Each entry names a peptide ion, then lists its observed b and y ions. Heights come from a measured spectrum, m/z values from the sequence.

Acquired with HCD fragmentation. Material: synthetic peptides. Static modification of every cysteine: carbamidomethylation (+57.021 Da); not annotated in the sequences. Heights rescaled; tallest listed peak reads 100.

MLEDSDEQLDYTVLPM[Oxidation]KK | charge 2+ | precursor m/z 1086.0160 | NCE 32
147.113	3	y1
245.132	24	b2
275.208	10	y2
374.174	7	b3
422.243	6	y3
489.201	6	b4
519.296	100	y4
576.233	2	b5
632.380	23	y5
691.260	10	b6
731.448	5	y6
820.303	7	b7
832.496	10	y7
948.362	7	b8
995.559	11	y8
1061.446	5	b9
1110.586	14	y9
1176.473	4	b10
1223.670	12	y10
1351.729	6	y11
1480.772	3	y12
1595.799	2	y13
1682.831	3	y14

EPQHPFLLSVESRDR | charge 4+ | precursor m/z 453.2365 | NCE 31
175.119	13	y1
267.143	12	y4(2+)
290.146	2	y2
331.664	4	y5(2+)
381.199	12	y6(2+)
424.715	100	y7(2+)
425.216	39	b7(2+)
440.242	7	y11(3+)
481.257	95	y8(2+)
481.758	40	b8(2+)
485.928	7	y12(3+)
533.279	2	y4
537.799	28	y9(2+)
611.333	10	y10(2+)
659.859	28	y11(2+)
662.322	2	y5
728.389	2	y12(2+)

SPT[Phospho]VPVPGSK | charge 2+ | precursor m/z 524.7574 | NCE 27
147.113	13	y1
185.092	14	b2
292.674	31	y6(2+)
366.106	11	b3
388.219	54	y4
465.174	13	b4
481.241	22	y9(2+)
584.340	100	y6
661.296	14	b6
683.409	9	y7

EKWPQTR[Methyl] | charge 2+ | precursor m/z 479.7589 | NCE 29
189.135	2	y1
258.145	8	b2
290.182	2	y2
351.190	5	y5(2+)
415.238	4	y6(2+)
418.241	3	y3
444.224	22	b3
515.294	100	y4
701.373	50	y5

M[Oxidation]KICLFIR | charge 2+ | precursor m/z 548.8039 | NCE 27
175.119	14	y1
276.138	39	b2
288.203	6	y2
389.222	34	b3
411.239	2	y6(2+)
435.271	15	y3
475.286	10	y7(2+)
548.355	9	y4
662.336	4	b5
708.386	90	y5
809.405	4	b6
821.470	100	y6
922.489	4	b7
949.565	9	y7

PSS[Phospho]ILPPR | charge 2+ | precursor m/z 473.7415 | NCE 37
175.119	100	y1
185.092	11	b2
272.172	22	y2
352.090	9	b3
369.224	57	y3
482.309	24	y4
595.393	10	y5

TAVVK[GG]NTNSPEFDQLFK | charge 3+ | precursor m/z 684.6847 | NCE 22
147.113	5	y1
173.092	56	b2
272.160	38	b3
294.181	8	y2
371.229	13	b4
407.265	2	y3
471.754	2	b8(2+)
512.261	57	y8(2+)
515.270	14	b9(2+)
535.324	4	y4
555.777	16	y9(2+)
612.798	2	y10(2+)
613.367	8	b5
650.351	6	y5
663.322	3	y11(2+)
720.344	10	y12(2+)
727.410	4	b6
759.365	3	b13(2+)
797.419	12	y6
828.457	4	b7
841.413	67	y13(2+)
890.947	96	y14(2+)
926.462	9	y7
940.481	100	y15(2+)
942.500	7	b8
976.000	8	y16(2+)
1023.515	59	y8
1029.532	14	b9
1110.547	15	y9
1224.589	5	y10
1325.637	2	y11
1439.680	4	y12

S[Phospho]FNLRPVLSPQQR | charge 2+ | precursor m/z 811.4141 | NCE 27
175.119	11	y1
303.178	2	y2
429.117	2	b3
528.289	6	y4
540.817	9	y9(2+)
597.359	13	y10(2+)
615.321	7	y5
654.381	23	y11(2+)
698.302	17	b5
727.915	100	y12(2+)
728.405	61	y6
924.526	36	y8
1007.507	3	b8
1094.539	3	b9
1447.709	2	b12